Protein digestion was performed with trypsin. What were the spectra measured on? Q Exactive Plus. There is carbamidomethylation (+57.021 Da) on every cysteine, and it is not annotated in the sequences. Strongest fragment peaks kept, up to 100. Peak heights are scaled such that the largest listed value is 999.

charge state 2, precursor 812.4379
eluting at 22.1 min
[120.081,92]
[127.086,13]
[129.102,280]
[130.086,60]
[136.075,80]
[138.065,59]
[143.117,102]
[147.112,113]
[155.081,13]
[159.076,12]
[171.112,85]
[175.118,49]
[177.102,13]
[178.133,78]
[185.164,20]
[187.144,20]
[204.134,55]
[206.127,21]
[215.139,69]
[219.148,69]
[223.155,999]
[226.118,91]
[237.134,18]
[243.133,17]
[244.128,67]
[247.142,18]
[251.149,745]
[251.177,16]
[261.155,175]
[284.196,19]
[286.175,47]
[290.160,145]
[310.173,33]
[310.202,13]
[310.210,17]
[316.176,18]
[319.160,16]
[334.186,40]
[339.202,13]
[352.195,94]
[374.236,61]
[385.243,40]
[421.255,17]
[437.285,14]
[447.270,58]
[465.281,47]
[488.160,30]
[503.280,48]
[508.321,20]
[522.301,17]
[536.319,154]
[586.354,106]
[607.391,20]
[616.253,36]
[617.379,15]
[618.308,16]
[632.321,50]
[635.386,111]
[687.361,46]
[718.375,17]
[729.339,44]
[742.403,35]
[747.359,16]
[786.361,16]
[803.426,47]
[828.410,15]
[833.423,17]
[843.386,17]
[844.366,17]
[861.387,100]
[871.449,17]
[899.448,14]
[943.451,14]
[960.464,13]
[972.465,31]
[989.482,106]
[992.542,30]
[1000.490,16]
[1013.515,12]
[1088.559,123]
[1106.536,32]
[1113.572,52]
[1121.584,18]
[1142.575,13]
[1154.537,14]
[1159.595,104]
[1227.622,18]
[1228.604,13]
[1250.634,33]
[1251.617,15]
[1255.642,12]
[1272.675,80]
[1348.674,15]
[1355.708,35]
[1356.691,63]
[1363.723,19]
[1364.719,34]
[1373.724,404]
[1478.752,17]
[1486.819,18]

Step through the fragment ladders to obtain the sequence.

The neutral mass of the precursor (m/z 812.4379, 2+) is 1622.861 Da.

The y ladder begins at 19.018 (water plus a proton) and is read from the C-terminus:
y1 147.112: +128.094 = K
y2 261.155: +114.043 = N
y3 374.236: +113.081 = L/I
y4 503.280: +129.044 = E
y5 632.321: +129.041 = E
y6 747.359: +115.038 = D
y7 861.387: +114.028 = N
y8 989.482: +128.095 = K
y9 1088.559: +99.077 = V
y10 1159.595: +71.036 = A
y11 1272.675: +113.080 = L/I
y12 1373.724: +101.049 = T
y13 1486.819: +113.095 = L/I
Difference between MH+ and the last y ion: 137.05 = H

b series (read from the N-terminus; start 1.007, a proton):
b2 251.149: +250.142 = a gap consistent with H + L/I
b3 352.195: +101.046 = T
b4 465.281: +113.086 = L/I
b5 536.319: +71.038 = A
b6 635.386: +99.067 = V
b ion 992.542: +357.156 = a gap, not read here
b ion 1121.584: +129.042 = E
b ion 1250.634: +129.050 = E
b ion 1363.723: +113.089 = L/I
From the last b ion to the whole peptide (MH+, less water): 242.13 = a gap consistent with E + L/I, or K + N

So the match is HITLAVKNDEELNK, and its mass works out to 1622.863 Da. The mass differences alone cannot distinguish L from I.

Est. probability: 0.99
Interpreted peaks: 129.102 (y1-H2O), 130.086 (y1-NH3), 143.117 (internal AV-CO), 147.112 (y1), 171.112 (internal AV), 187.144 (internal IT-CO), 215.139 (internal IT), 223.155 (a2), 243.133 (internal EL), 244.128 (y2-NH3), 251.149 (b2), 261.155 (y2), 284.196 (internal LAV), 286.175 (internal TLA), 334.186 (b3-H2O), 352.195 (b3), 374.236 (y3), 385.243 (internal TLAV), 437.285 (a4), 447.270 (b4-H2O), 465.281 (b4), 488.160 (internal NDEE), 503.280 (y4), 508.321 (a5), 536.319 (b5), 607.391 (a6), 617.379 (b6-H2O), 632.321 (y5), 635.386 (b6), 687.361 (y12^2), 729.339 (y6-H2O), 747.359 (y6), 803.426 (p-H2O^2), 843.386 (y7-H2O), 844.366 (y7-NH3), 861.387 (y7), 972.465 (y8-NH3), 989.482 (y8), 992.542 (b9), 1088.559 (y9), 1121.584 (b10), 1142.575 (y10-NH3), 1159.595 (y10), 1250.634 (b11), 1255.642 (y11-NH3), 1272.675 (y11), 1355.708 (y12-H2O), 1356.691 (y12-NH3), 1363.723 (b12), 1373.724 (y12), 1486.819 (y13)